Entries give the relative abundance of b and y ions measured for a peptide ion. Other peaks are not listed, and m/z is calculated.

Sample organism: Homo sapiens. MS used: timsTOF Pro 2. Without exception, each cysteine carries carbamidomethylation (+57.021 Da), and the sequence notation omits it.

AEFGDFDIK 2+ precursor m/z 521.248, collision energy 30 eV
260.197	21	y2
348.155	4	b3
375.224	19	y3
405.177	9	b4
522.292	39	y4
637.319	17	y5
694.341	90	y6
782.299	8	b7
841.409	100	y7
895.383	5	b8
970.452	9	y8

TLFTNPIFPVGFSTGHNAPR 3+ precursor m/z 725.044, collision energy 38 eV
343.209	79	y3
693.849	100	y13(2+)
752.380	64	y7
855.939	65	y16(2+)
906.463	73	y17(2+)
1043.502	70	y10
1142.570	51	y11
1239.623	7	y12

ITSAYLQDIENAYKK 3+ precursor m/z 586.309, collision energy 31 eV
215.139	19	b2
275.208	50	y2
373.208	27	b4
433.243	15	y7(2+)
490.756	33	y8(2+)
509.308	21	y4
536.271	42	b5
611.327	37	y10(2+)
623.351	35	y5
692.859	23	y11(2+)
728.378	56	y12(2+)
752.394	48	y6
771.894	35	y13(2+)
777.414	14	b7
805.907	37	b14(2+)
822.417	100	y14(2+)
865.478	29	y7
892.441	41	b8
980.505	28	y8
1108.563	32	y9
1221.647	19	y10
1384.711	29	y11

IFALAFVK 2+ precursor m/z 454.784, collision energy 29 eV
246.181	38	y2
261.160	55	b2
332.197	69	b3
393.250	100	y3
464.287	30	y4
577.371	34	y5
648.408	64	y6
663.386	32	b6
795.476	45	y7

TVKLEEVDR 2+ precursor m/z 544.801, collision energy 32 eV
201.123	89	b2
518.257	71	y4
571.345	50	b5
647.299	76	y5
700.388	44	b6
760.384	52	y6
888.479	100	y7

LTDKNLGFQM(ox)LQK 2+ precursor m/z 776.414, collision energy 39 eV
275.171	93	y2
330.166	71	b3
388.255	48	y3
458.261	100	b4
572.304	49	b5
663.349	32	y5
685.388	66	b6
810.418	32	y6
867.439	31	y7
889.478	51	b8
980.523	43	y8
1017.536	40	b9
1094.566	35	y9
1164.572	30	b10
1222.661	51	y10
1277.656	55	b11

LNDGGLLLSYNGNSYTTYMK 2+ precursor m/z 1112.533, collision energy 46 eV
542.264	100	y4
570.288	87	b6
683.372	89	b7
893.407	82	y7
1341.578	66	y11
1541.694	53	y13

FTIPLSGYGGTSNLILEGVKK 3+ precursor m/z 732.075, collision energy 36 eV
275.208	38	y2
431.298	11	y4
560.340	28	y5
673.424	25	y6
716.398	24	b7
786.508	43	y7
811.941	19	y16(2+)
868.483	17	y17(2+)
899.592	24	y8
917.009	100	y18(2+)
973.552	23	y19(2+)
1100.667	17	y10
1315.758	25	y13

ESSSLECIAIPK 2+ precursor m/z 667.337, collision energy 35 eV
244.166	81	y2
357.250	20	y3
428.287	100	y4
541.371	36	y5
633.273	78	b6
701.401	80	y6
830.444	85	y7
906.387	78	b8
943.528	6	y8
977.424	42	b9
1030.560	78	y9
1090.509	41	b10
1117.592	5	y10